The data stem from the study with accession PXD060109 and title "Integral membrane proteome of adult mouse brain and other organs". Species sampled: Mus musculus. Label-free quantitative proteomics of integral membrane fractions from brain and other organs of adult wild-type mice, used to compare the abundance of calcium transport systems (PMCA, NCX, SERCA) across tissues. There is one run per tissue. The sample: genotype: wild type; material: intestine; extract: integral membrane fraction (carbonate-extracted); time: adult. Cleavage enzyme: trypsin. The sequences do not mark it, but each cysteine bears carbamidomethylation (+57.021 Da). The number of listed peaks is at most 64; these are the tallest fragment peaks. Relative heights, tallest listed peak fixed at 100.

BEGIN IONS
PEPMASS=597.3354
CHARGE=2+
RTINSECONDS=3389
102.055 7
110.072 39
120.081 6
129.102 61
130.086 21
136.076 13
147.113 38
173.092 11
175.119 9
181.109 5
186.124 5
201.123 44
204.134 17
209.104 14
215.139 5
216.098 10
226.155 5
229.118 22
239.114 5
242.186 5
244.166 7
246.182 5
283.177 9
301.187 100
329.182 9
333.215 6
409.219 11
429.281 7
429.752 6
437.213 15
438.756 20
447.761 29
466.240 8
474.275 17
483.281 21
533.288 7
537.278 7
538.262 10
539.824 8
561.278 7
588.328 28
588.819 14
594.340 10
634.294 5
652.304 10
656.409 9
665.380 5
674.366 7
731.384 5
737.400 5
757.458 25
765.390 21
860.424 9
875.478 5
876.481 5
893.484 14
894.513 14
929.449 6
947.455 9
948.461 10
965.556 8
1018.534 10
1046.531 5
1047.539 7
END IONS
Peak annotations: y1 = 147.113; y2 = 204.134; y3 = 301.187; y4 = 429.281; y6 = 656.409; y7 = 757.458; y8 = 894.513; y8 2+ = 447.761; y9 = 965.556; y9 2+ = 483.281; y10 2+ = 539.824; b2 = 229.118; b4 = 437.213; b5 = 538.262; b6 = 652.304; b7 = 765.390; b8 = 893.484; y1-H2O = 129.102; y1-NH3 = 130.086; y2-H2O = 186.124; y3-H2O = 283.177; y8-H2O 2+ = 438.756; y9-H2O 2+ = 474.275; b6-H2O = 634.294; b8-H2O = 875.478; a2 = 201.123; a4 = 409.219; precursor-H2O 2+ = 588.328; precursor-NH3 2+ = 588.819; internal-AH-CO = 181.109; internal-AH = 209.104; internal-TN = 216.098; internal-KP = 226.155; internal-HT = 239.114; internal-LK = 242.186; internal-TNL = 329.182; internal-HTNL = 466.240; Imm-H = 110.072; b8-H2O isotope = 876.481
Candidate: DIAHTNLKPGK
Certainty: near certain, 99%
Alternative assignments: none found
Modified residues: none | Elemental formula: C52H88N16O16 | Monoisotopic mass: 1192.6564 Da | Share of listed intensity explained: 79% | Cleavages seen: 10 of 10 | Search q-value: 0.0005 | Source protein: Neutral ceramidase (Asah2, Q9JHE3) | Residues: 208-218 | Taxon: Mus musculus | Order not shown by the fragments: none